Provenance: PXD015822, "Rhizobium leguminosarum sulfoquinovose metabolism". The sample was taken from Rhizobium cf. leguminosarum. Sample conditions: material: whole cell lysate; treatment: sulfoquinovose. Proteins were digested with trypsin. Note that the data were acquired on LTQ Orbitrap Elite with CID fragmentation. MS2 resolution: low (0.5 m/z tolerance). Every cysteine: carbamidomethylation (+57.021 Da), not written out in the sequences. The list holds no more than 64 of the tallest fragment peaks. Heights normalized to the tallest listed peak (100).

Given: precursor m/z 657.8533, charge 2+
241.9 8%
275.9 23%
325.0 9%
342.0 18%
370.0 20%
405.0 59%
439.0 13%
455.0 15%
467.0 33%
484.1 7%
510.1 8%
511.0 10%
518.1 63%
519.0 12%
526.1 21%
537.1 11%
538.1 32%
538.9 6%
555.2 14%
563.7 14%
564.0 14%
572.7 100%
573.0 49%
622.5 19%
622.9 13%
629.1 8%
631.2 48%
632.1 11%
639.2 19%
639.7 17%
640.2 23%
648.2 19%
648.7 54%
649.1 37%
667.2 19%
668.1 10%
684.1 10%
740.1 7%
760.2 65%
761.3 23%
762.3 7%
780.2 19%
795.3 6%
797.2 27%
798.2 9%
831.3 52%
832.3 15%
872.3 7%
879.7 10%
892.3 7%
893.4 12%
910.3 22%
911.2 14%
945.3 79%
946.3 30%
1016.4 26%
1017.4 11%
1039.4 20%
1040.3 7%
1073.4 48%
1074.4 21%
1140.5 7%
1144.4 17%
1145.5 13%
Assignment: GLAGANAEILETR
Match probability: 99%
Calculated mass: 1313.6939 Da
Intensity explained: 76%
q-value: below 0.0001
Order taken from the database: none
Interpreted peaks: b3 = 241.9, y2 = 275.9, a5 = 342.0, b5 = 370.0, y3 = 405.0, b6-NH3 = 467.0, b6 = 484.1, y4 = 518.1, y4 M+1 = 519.0, b7-H2O or y10++ = 537.1, b7-NH3 = 538.1, b7 = 555.2, y11++ = 572.7, y12++ = 629.1, y5 = 631.2, y5 M+1 = 632.1, p-H2O++ = 648.7, b8-NH3 = 667.2, b8-NH3 M+1 = 668.1, b8 = 684.1, y6 = 760.2, y6 M+1 = 761.3, b9-NH3 = 780.2, b9 = 797.2, b9 M+1 = 798.2, y7 = 831.3, y7 M+1 = 832.3, b10-H2O = 892.3, b10-NH3 = 893.4, b10 = 910.3, b10 M+1 = 911.2, y8 = 945.3, y8 M+1 = 946.3, y9 = 1016.4, y9 M+1 = 1017.4, b11 = 1039.4, b11 M+1 = 1040.3, y10 = 1073.4, y10 M+1 = 1074.4, b12 = 1140.5, y11 = 1144.4, y11 M+1 = 1145.5